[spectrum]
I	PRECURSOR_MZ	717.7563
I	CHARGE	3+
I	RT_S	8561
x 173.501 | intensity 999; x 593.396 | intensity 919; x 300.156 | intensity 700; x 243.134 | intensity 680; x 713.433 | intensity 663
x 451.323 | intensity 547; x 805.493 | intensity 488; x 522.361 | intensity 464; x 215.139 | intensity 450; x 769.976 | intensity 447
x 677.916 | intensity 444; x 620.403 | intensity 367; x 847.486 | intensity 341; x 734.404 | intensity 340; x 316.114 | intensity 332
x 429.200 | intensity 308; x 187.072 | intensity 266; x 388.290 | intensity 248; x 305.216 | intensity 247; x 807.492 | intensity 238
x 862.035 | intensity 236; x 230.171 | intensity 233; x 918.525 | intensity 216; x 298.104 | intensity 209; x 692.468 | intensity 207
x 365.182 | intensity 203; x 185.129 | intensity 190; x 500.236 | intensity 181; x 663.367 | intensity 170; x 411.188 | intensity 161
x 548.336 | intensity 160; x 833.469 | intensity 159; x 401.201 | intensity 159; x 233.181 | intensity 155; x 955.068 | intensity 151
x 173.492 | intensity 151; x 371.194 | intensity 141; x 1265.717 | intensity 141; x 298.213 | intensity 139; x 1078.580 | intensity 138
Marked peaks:
- y1 +K(tmtpro), 451.323
- y2 +A, 522.361
- y3 +A, 593.396
- y4 +V, 692.468
- y5 +D, 807.492
- y6++ +K(tmtpro), 620.403
- y7++ +D, 677.916
- y8++ +A, 713.433
- y9++ +L, 769.976
- y10++ +A, 805.493
- y11++ +L, 862.035
- y13++ +GE, 955.068
- b2 +LE, 243.134
- b3 +G, 300.156
- b4 +E, 429.200
- b4-H2O, 411.188
- a2, 215.139
- internal LA, 185.129
- internal EG, 187.072
- internal EGE-H2O, 298.104
- internal LAL, 298.213
- internal EGE, 316.114
- internal GELA, 371.194
- internal DK(tmtpro), 548.336
- internal DK(tmtpro)D, 663.367
- internal ADK(tmtpro)D, 734.404
- cleaved tag, 305.216
Leading candidate: LEGELALADK(tmtpro)DVAAK(tmtpro), firm, 99%
Elemental formula: C83[13C]14H165N19[15N]4O30
Bond coverage: 13 of 14
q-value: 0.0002
Measured neutral mass: 2150.247 Da
Stretches of unproven order: L1-E2

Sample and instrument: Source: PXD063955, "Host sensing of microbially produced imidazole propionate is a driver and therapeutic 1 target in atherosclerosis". Sampled organism(s): Mus musculus. The proteins had been digested by trypsin. Fragmentation by HCD; spectra measured on Orbitrap Fusion.